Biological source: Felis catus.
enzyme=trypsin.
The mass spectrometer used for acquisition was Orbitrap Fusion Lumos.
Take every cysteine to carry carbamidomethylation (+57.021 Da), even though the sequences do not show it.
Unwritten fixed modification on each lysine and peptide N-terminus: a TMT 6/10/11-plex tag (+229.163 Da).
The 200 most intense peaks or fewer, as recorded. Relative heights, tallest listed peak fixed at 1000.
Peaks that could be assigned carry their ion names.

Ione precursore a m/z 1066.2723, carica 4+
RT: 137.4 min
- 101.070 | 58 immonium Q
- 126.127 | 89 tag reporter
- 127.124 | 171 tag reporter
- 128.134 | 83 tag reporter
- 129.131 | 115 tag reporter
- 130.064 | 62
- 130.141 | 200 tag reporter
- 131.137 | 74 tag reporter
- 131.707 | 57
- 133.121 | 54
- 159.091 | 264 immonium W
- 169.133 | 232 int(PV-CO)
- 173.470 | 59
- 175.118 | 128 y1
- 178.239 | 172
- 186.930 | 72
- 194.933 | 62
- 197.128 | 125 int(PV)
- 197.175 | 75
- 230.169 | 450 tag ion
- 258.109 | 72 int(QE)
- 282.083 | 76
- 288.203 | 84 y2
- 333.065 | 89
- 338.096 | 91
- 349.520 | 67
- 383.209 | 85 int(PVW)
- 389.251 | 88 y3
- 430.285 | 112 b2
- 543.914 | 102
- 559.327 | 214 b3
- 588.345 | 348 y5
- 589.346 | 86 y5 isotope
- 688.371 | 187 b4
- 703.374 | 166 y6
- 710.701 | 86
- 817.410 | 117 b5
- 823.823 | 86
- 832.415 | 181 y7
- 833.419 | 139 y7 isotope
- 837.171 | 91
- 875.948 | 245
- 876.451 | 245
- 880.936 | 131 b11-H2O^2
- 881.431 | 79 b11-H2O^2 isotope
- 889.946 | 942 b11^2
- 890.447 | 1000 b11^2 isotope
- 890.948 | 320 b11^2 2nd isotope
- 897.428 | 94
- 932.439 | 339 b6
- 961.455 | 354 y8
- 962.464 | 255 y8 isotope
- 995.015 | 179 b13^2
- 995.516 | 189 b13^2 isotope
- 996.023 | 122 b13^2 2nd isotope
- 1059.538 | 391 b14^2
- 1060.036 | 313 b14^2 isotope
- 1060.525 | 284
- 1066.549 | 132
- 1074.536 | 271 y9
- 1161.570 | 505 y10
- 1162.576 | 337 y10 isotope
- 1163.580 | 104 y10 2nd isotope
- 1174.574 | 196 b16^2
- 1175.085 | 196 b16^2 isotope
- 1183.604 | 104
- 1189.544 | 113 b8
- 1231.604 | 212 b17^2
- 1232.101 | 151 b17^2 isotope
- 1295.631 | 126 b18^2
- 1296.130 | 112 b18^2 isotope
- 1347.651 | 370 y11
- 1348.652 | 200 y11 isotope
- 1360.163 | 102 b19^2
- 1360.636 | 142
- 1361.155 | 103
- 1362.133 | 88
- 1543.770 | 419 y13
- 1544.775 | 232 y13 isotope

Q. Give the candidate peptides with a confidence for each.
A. SLEEEDQETMKPLETENQEPVWSLEEDQATLR
Match confidence: very high

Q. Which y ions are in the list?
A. y1, y2, y3, y5, y6, y7, y8, y9, y10, y11 and y13.

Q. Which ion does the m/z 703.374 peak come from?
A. m/z 703.374 is identified as y6, representing the last 6 residues (DQATLR), charge 1+.

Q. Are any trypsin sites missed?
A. It has none.

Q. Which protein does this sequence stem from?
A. IF rod domain-containing protein (NES, A0ABI7WPZ5), residues 777 to 808.